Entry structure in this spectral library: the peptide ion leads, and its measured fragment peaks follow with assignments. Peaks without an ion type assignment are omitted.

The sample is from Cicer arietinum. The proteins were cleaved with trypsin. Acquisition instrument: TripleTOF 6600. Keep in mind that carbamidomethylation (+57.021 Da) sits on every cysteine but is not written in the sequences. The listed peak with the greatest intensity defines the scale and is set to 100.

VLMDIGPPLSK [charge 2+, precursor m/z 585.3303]
185.167|33%[a2] 213.162|47%[b2]
234.143|20%[y2] 459.226|17%[b4]
541.340|33%[y5] 598.351|33%[y6]
711.438|47%[y7] 826.462|34%[y8]
957.502|100%[y9]
How sure: highly likely, 90%

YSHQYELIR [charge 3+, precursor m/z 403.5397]
136.075|100%[immonium Y] 175.117|12%[y1]
225.096|25%[int(SH)] 271.177|19%[y2-NH3]
288.207|44%[y2] 401.282|38%[y3]
499.196|31%[b4-NH3] 512.316|21%[y4-H2O]
514.760|19%[y8-NH3++] 530.333|21%[y4]
693.397|25%[y5] 803.437|12%[y6-H2O]
821.445|18%[y6] 958.515|17%[y7]
1045.534|82%[y8]
How sure: almost certain, 99%

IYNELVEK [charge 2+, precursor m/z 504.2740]
136.078|46%[immonium Y] 249.161|62%[a2]
276.156|9%[y2] 277.162|19%[b2]
357.178|19%[int(NEL)] 375.228|6%[y3]
488.316|12%[y4] 520.250|9%[b4]
599.353|8%[y5-H2O] 617.350|25%[y5]
714.355|6%[y6-NH3] 715.375|12%[b6-NH3]
731.397|100%[y6] 894.451|78%[y7]
How sure: almost certain, 99%

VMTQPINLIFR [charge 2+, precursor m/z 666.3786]
104.052|4%[immonium M] 175.119|4%[y1]
203.119|14%[a2] 230.112|6%[int(TQ)]
231.115|7%[b2] 233.094|3%[int(MT)]
322.187|6%[y2] 332.163|3%[b3]
435.266|4%[y3] 548.353|2%[y4]
652.352|2%[b6-H2O] 662.391|11%[y5]
775.486|6%[y6] 855.495|4%[y7-NH3]
872.536|100%[y7] 1000.601|6%[y8]
1101.648|18%[y9] 1232.675|2%[y10]
How sure: almost certain, 99%

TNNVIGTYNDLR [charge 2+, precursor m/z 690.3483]
214.118|6%[int(NV)] 216.096|28%[b2]
288.205|28%[y2] 312.126|6%[b3-H2O]
330.141|22%[b3] 429.206|25%[b4]
680.343|6%[y5] 700.361|3%[b7]
781.389|19%[y6] 820.399|6%[y7-H2O]
838.401|94%[y7] 951.491|100%[y8]
How sure: almost certain, 99%